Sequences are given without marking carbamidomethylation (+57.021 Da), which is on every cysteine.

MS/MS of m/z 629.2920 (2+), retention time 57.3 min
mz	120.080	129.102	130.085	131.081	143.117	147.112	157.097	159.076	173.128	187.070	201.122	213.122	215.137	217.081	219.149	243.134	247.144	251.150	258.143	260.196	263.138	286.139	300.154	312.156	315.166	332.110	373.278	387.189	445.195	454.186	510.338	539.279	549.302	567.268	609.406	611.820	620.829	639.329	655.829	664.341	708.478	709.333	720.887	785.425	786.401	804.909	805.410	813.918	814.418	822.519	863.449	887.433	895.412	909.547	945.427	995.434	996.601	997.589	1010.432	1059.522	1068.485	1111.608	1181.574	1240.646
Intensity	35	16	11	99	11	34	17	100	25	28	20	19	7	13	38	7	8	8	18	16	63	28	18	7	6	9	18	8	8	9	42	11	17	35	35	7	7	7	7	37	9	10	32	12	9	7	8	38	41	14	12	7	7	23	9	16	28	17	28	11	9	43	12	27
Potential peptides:
#1 GVCHIPMAEPF: 0.40
#2 another sequence or form: 0.60
Neutral mass: 1256.569 Da
Peak labels:
y2 263.138
b2 157.097
b4 454.186
b5 567.268
b9 995.434
a2 129.102
immonium F 120.080

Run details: Source organism: Homo sapiens. Experimental condition: material: colon biopsy tissue; clinical group: severe ulcerative colitis; treatment: none (no infliximab history). The digest was prepared with trypsin. Instrument: Orbitrap Exploris 480 (fragmentation by HCD).